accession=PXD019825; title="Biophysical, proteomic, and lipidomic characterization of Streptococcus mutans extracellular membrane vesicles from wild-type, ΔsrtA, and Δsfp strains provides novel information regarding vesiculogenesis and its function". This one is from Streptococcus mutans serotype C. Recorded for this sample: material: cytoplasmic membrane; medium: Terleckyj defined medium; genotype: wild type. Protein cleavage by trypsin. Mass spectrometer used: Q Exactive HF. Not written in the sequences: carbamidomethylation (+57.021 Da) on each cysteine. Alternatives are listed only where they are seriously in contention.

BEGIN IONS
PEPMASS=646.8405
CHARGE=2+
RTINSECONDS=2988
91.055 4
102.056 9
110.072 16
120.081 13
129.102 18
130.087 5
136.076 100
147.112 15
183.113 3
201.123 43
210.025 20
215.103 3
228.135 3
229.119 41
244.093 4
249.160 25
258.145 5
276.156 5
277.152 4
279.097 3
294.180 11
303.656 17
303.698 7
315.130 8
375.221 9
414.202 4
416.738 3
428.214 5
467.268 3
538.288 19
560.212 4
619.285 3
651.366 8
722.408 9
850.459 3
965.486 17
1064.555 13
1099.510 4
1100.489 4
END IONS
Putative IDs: {"VEVDQAIYVEK": "very strong, 99%"}
Calculated monoisotopic mass: 1291.6660 Da
Mass error: +0.4 ppm
Explained intensity: 76%
Backbone bonds with an ion: 9 of 10
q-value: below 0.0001
Neutral mass: 1291.666 Da
Peak labels:
147.112	y1
276.156	y2
375.221	y3
538.288	y4
651.366	y5
722.408	y6
850.459	y7
965.486	y8
1064.555	y9
229.119	b2
129.102	y1-H2O
130.087	y1-NH3
258.145	y2-H2O
416.738	y7-H2O++
201.123	a2
215.103	int. VD
244.093	int. DQ
249.160	int. IY-CO
277.152	int. IY
315.130	int. DQA
428.214	int. DQAI
102.056	imm(E)
136.076	imm(Y)